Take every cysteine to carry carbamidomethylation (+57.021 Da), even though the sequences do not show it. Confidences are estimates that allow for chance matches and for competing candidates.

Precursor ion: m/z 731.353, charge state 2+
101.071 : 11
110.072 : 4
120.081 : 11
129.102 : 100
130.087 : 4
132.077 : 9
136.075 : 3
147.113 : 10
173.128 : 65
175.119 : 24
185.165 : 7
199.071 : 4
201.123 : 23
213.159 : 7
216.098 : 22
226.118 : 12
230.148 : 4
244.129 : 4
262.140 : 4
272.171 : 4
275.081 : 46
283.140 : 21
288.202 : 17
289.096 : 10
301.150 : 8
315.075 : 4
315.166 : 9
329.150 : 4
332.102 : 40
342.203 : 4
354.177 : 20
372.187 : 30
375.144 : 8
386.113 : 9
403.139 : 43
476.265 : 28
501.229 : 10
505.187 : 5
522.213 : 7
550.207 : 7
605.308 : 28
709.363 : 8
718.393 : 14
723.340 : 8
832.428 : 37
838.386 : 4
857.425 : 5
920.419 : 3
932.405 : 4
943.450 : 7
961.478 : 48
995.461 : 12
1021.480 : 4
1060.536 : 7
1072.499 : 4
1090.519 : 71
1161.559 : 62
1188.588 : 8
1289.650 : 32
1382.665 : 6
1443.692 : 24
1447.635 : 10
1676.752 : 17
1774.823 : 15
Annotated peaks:
y1	175.12
y2	288.20
y4	476.27
y5	605.31
y6	718.39
y7	832.43
y8	961.48
y9	1090.52
y10	1161.56
y11	1289.65
b3	301.15
b4	372.19
b5	501.23
y9-H2O	1072.50
b3-H2O	283.14
b4-H2O	354.18
internal-DK	244.13
internal-DKA	315.17
Candidates:
* GDKAEENIEGMIR: 0.99
Elemental formula: C59H100N18O23S
Bond coverage: 10 of 12
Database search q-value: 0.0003
Protein match: Uncharacterized protein (NEMVEDRAFT_v1g63023, A7RM94)
Protein positions: 32-44
Protein's organism: Nematostella vectensis
Measured neutral mass: 1460.691 Da
Order not fixed by the main ion series: G1-D2, G10-M11

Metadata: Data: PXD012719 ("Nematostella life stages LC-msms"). The sample originates from Nematostella vectensis. The proteins underwent trypsin digestion. The mass spectrometer used for acquisition was Q Exactive. Note that fragments of known charge are reported as if singly charged.